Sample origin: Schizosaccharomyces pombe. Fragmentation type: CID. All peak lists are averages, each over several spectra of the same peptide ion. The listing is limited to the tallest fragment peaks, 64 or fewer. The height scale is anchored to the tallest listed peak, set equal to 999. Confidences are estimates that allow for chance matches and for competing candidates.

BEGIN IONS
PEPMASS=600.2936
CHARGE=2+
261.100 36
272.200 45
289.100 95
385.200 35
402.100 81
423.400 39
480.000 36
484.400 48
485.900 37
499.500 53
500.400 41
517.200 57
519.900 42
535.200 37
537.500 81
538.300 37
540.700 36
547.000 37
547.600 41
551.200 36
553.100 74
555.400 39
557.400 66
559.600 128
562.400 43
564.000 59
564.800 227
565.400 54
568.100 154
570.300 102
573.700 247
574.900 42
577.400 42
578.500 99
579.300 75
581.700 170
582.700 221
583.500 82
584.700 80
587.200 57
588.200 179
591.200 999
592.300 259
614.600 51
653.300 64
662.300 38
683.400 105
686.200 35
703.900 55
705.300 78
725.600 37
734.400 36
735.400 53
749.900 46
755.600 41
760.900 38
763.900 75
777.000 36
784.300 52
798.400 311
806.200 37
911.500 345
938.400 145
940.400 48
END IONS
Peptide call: C[Carbamidomethyl]QIDLM[Oxidation]YIK [99%]
PTMs: carbamidomethylation on C1 and oxidation on M6 | Theoretical neutral mass: 1198.5726 Da | Share of listed intensity explained: 10% | Protein's organism: Schizosaccharomyces pombe | Order not fixed by the main ion series: C1-Q2, I3-L5, M6-Y7, I8-K9
Peaks accounted for:
261.100: a2
289.100: b2
570.300: y4
911.500: y7
940.400: b7